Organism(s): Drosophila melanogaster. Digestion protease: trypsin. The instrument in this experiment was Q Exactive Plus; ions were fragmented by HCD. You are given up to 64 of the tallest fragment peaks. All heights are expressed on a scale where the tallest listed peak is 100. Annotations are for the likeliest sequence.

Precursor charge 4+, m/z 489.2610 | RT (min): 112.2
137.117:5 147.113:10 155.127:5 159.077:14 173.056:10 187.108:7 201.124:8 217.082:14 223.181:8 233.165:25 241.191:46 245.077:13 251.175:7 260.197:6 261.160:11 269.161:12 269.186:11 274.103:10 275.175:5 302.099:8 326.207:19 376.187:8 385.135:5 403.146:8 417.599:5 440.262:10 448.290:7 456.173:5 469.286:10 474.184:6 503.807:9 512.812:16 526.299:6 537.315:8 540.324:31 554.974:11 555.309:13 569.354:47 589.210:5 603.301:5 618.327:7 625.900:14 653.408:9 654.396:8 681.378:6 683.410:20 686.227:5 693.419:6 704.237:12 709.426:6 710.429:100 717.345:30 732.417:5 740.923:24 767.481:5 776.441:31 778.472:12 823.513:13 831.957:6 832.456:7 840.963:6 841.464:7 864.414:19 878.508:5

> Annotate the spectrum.
147.113  y1+
260.197  y2+
526.299  y4+
654.396  y5+
767.481  y6+
448.290  y7++
512.812  y8++
569.354  y9++
625.900  y10++
417.599  y10+++
683.410  y11++
740.923  y12++
776.441  y13++
840.963  y14++
618.327  y16+++
159.077  b2+
274.103  b3+
403.146  b4+
474.184  b5+
589.210  b6+
704.237  b7+
503.807  y8-H2O++
732.417  y12-NH3++
831.957  y14-H2O++
832.456  y14-NH3++
385.135  b4-H2O+
456.173  b5-H2O+
686.227  b7-H2O+
302.099  int(GDE)
841.464  y14++ M+1

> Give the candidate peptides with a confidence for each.
TGDEADDLLEKIKEHIK, very strong, 99%